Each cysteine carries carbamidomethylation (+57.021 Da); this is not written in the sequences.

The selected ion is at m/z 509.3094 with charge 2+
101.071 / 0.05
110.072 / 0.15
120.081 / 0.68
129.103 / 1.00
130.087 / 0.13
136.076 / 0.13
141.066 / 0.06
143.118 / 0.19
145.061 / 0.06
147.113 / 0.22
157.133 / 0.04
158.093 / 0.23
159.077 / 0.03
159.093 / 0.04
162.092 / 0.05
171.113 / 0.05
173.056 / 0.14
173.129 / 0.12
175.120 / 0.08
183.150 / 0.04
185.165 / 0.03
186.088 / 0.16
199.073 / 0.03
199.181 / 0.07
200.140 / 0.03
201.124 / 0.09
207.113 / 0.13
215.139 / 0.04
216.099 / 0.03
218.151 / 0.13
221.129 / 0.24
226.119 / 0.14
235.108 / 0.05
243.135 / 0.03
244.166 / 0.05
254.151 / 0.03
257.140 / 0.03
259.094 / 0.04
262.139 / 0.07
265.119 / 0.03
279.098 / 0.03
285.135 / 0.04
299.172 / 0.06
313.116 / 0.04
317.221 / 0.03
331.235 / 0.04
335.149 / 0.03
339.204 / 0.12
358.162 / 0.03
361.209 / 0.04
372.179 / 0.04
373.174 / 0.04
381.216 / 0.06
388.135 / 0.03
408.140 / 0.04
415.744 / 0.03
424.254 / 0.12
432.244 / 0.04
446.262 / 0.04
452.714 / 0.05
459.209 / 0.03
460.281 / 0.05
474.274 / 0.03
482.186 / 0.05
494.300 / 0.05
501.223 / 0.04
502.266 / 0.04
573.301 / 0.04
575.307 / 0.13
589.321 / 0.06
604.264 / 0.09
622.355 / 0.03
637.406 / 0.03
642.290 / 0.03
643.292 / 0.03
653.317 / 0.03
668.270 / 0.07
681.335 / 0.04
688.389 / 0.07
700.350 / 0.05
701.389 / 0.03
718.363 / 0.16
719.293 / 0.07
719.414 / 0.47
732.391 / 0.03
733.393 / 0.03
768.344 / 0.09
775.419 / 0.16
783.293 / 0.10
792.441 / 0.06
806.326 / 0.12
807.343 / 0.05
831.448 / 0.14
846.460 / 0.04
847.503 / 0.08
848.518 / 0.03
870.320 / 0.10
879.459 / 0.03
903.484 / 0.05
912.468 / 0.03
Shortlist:
1. GIKPQIYAK - near certain
Mods: none
Chemical formula: C48H80N12O12
Monoisotopic mass: 1016.6019 Da
Precursor error: +2.3 ppm
Share of listed intensity explained: 36%
Peptide ends: one end was not made by the enzyme
Labelled peaks:
  147.113 y1
  218.151 y2
  381.216 y3
  494.300 y4
  622.355 y5
  719.414 y6
  847.503 y7
  424.254 y7^2+
  171.113 b2
  637.406 b6
  129.103 y1-18
  130.087 y1-17
  200.140 y2-18
  201.124 y2-17
  415.744 y7-17^2+
  254.151 b5-17^2+
  143.118 a2
  339.204 internal PQI
  502.266 internal PQIY
  573.301 internal PQIYA
  101.071 immonium Q
  136.076 immonium Y

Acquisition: The proteins had been digested by trypsin. Precursors were fragmented using HCD.